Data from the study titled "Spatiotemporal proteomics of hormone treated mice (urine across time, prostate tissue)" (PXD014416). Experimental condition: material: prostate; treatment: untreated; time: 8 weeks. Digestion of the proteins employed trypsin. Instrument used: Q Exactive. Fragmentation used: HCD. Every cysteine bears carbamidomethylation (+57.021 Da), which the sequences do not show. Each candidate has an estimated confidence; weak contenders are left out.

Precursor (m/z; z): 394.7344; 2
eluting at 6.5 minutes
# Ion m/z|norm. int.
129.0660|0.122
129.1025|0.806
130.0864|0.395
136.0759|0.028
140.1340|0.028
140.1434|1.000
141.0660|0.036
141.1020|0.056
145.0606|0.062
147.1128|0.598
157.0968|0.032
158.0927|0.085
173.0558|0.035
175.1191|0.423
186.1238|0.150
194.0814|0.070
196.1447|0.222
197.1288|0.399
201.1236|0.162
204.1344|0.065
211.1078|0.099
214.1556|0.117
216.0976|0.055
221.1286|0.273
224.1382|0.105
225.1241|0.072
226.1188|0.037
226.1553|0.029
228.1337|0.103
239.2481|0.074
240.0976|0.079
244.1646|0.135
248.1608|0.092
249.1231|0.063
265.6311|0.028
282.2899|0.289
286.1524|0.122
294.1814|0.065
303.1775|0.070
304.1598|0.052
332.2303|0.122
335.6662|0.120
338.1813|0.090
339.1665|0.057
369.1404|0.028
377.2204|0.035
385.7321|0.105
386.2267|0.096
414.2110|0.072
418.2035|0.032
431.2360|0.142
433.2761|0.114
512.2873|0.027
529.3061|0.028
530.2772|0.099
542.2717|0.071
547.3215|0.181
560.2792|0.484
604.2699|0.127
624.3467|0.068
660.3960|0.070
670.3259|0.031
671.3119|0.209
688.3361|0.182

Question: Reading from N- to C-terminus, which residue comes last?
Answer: Lysine, written K.

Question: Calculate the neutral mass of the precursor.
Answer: Using (m/z − 1.00728) × 2, the mass is 787.454 Da.

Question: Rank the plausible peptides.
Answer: QLNTGKK (98%)

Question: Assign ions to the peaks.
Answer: 129.1025: y1-H2O, 130.0864: y1-NH3, 147.1128: y1, 214.1556: a2, 224.1382: b2-H2O, 225.1241: b2-NH3, 332.2303: y3, 338.1813: b3-H2O, 339.1665: b3-NH3, 385.7321: precursor-H2O(2+), 386.2267: precursor-NH3(2+), 433.2761: y4, 529.3061: y5-H2O, 547.3215: y5, 624.3467: b6-H2O, 660.3960: y6

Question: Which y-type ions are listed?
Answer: y1, y3, y4, y5 and y6.

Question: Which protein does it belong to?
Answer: Prostate and testis expressed protein 4 (Pate4, Q09098), residues 78 to 84.

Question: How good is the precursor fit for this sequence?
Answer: Theoretical m/z 394.7349; mass error -1.2 ppm.